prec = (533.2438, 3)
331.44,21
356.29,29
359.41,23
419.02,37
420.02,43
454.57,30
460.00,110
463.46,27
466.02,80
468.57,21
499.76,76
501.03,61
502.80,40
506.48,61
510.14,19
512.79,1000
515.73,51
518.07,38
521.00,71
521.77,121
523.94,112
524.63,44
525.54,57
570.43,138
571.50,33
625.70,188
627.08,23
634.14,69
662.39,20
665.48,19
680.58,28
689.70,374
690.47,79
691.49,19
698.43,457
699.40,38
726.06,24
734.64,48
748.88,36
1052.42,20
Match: TTQQSPEDC(+71.04)DFKK, probability 0.70
Neutral mass: 1596.710 Da
Annotation: y(11)²⁺ (698.43), y(11)-H2O²⁺ or y(11)-NH3²⁺ (689.70), y(10)-H2O²⁺ or y(10)-NH3²⁺ (625.70), y(9)²⁺ (570.43), y(11)-H2O³⁺ (460.00), y(11)³⁺ (466.02), y(12)²⁺ (748.88), y(5)²⁺ (356.29), y(8) (1052.42)

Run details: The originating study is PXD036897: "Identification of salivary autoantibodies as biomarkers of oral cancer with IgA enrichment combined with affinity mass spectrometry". organism=Homo sapiens. Sample details: run type: fraction series; strain: OECM-1 and SCC4 cell lysate (mixed); material: antigens immunoprecipitated with salivary IgA; treatment: pull-down with pooled salivary IgA (peptide M beads); extract: SDS-PAGE in-gel tryptic digest; fraction: gel slice 10. Digestion enzyme: trypsin. Precursors were fragmented using CID; instrument: LTQ Orbitrap XL. MS2 resolution: low (0.5 m/z tolerance).